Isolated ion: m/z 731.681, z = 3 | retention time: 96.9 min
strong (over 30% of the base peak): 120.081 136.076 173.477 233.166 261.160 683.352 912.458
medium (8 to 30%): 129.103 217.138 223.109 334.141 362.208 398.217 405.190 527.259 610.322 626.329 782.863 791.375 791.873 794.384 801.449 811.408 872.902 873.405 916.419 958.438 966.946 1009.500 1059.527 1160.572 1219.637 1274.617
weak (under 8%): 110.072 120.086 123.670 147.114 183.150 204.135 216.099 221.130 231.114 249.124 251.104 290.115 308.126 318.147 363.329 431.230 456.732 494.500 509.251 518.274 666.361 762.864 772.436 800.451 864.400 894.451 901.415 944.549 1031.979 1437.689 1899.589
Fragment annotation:
147.114,y(1) +K
204.135,y(2) +G
398.217,y(4) +HG
527.259,y(5) +E
626.329,y(6) +V
683.352,y(7) +G
811.408,y(8) +Q
912.458,y(9) +T
456.732,y(9)++
1059.527,y(10) +F
1160.572,y(11) +T
1274.617,y(12) +N
1437.689,y(13) +Y
762.864,y(14)++ +S
791.375,y(15)++ +G
872.902,y(16)++ +Y
916.419,y(17)++ +S
261.160,b(2) +LF
362.208,b(3) +T
966.946,b(17)++
129.103,y(1)-H2O
509.251,y(5)-H2O
794.384,y(8)-NH3
894.451,y(9)-H2O
782.863,y(15)-NH3++
431.230,b(4)-H2O
901.415,b(8)-H2O
958.438,b(17)-NH3++
233.166,a(2)
216.099,int(NT)
221.130,int(FT-CO)
223.109,int(SY-CO)
231.114,int(FT-H2O)
249.124,int(FT)
251.104,int(SY)
290.115,int(SYG-H2O)
308.126,int(SYG)
110.072,imm(H)
120.081,imm(F)
136.076,imm(Y)
791.873,y(15)++ isotope
873.405,y(16)++ isotope
Likeliest peptide: LFTSYGSYNTFTQGVEHGGK
Chance of being right: 99%
Next best: none
Modified residues: none
Explained intensity: 81%
Bond coverage: 18 of 19
Protein match: TonB-dependent receptor (DVU_0100, Q72FW3)
Residues: 181-200
Residues whose order the peaks leave open: L1-F2

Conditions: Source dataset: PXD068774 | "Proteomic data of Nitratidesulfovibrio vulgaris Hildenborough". The biological material was derived from Nitratidesulfovibrio vulgaris str. Hildenborough. Sample details: strain: Hildenborough DSM 644; material: whole cell pellet; treatment: no sulfamethoxazole; dose: 0 µM; medium: hydrogen, acetate, sulfate; time: day 31, late stationary phase; extract: tryptic digest of crude extract. Protein cleavage by trypsin. Mass spectrometer: Orbitrap Fusion. Fragmentation method: HCD.